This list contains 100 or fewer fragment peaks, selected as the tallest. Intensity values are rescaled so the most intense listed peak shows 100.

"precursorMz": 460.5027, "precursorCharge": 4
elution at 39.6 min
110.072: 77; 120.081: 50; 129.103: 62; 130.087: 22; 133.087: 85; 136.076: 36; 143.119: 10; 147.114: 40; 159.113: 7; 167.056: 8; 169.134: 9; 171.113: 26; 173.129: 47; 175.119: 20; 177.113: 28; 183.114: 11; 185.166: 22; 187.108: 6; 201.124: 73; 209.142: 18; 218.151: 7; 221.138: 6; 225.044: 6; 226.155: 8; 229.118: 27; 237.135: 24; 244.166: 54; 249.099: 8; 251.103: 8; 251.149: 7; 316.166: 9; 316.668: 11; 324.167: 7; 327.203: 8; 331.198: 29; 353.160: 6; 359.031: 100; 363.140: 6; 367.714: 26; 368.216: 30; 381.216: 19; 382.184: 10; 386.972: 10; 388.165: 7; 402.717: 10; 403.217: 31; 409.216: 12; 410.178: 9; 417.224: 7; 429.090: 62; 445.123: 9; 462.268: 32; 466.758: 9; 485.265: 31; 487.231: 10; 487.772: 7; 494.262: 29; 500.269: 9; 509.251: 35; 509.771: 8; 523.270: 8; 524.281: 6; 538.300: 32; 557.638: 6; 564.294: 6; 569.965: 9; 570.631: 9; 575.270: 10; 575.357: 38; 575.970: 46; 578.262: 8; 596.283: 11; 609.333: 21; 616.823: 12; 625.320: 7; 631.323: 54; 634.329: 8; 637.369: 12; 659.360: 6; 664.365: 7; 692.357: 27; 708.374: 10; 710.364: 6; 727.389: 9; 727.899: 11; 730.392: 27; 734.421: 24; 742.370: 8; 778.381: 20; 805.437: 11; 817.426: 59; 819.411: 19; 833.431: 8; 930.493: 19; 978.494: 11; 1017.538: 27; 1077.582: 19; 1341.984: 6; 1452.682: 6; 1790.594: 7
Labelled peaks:
  147.114 y1
  244.166 y2
  331.198 y3
  494.262 y4
  631.323 y5
  316.166 y5++
  730.392 y6
  817.426 y7
  409.216 y7++
  1017.538 y9
  609.333 y11++
  727.389 y13++
  485.265 y13+++
  575.970 y16+++
  171.113 b2
  523.270 b5
  129.103 y1-H2O
  130.087 y1-NH3
  226.155 y2-H2O
  500.269 y9-H2O++
  402.717 b8-H2O++
  403.217 b8-NH3++
  664.365 b13-H2O++
  143.119 a2
  324.167 internal HVS
  353.160 internal SQH
  388.165 internal HYS
  410.178 internal GSQH
  487.231 internal SVHY
  110.072 Imm-H
  136.076 Imm-Y
Ranked matches:
  LGSQHVSLSLSVHYSPK (very high, 99%)
PTMs: none; Formula: C82H131N23O25; Error: +7.1 ppm; Matched intensity: 39%; Cleavages seen: 13 of 16; Protein's organism: Homo sapiens; Observed mass: 1837.982 Da; Residues whose order the peaks leave open: S3-Q4, S7-L8, S9-L10

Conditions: Species of origin: Homo sapiens. The data were collected using HCD fragmentation.